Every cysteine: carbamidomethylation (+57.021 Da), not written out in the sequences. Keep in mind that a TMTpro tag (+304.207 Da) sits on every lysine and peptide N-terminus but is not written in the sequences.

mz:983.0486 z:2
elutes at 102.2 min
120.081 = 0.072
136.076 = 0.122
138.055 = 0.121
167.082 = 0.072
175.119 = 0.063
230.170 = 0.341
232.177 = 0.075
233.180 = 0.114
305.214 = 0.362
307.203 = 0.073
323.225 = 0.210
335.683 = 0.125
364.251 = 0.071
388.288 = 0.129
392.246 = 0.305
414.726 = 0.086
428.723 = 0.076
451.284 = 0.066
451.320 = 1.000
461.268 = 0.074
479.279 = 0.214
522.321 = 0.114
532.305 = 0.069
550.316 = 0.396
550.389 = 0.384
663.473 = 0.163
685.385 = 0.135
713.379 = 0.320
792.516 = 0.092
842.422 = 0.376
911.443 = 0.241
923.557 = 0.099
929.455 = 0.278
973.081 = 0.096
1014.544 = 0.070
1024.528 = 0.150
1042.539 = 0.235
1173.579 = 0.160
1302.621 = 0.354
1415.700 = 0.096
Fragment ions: 451.320 y1, 550.389 y2, 663.473 y3, 792.516 y4, 923.557 y5, 392.246 b1, 479.279 b2, 550.316 b3, 713.379 b4, 842.422 b5, 929.455 b6, 1042.539 b7, 1173.579 b8, 1302.621 b9, 1415.700 b10, 461.268 b2-H2O, 532.305 b3-H2O, 911.443 b6-H2O, 1024.528 b7-H2O, 364.251 a1, 451.284 a2, 522.321 a3, 685.385 a4, 1014.544 a7, 136.076 Imm-Y, 305.214 tag ion
Call: SSAYESLMEIVK
Estimated confidence: confident, 99%
Mods: only the fixed ones
Formula: C75[13C]14H147N15[15N]4O27S
Calculated monoisotopic mass: 1964.0786 Da
Error: +2.1 ppm
Intensity explained: 78%
Bond coverage: 11 of 11
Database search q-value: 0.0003
Protein match: Importin subunit beta-1 (Kpnb1, P70168)
Measured neutral mass: 1964.083 Da

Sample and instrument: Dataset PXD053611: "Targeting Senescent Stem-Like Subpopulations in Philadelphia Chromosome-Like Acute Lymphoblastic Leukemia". The sample was sourced from Mus musculus. Sample conditions: run type: fraction series; material: leukemia cells from xenograft; health: CRLF2-rearranged Ph-like B-cell acute lymphoblastic leukemia; treatment: ruxolitinib in vivo; extract: TiO2 phosphopeptide enrichment; mixed channels: ruxolitinib 0, 3, 7, 28, 56 days in two xenograft models; fraction: 20. The protein sample was treated with trypsin for digestion. Which instrument and fragmentation? Q Exactive HF and HCD.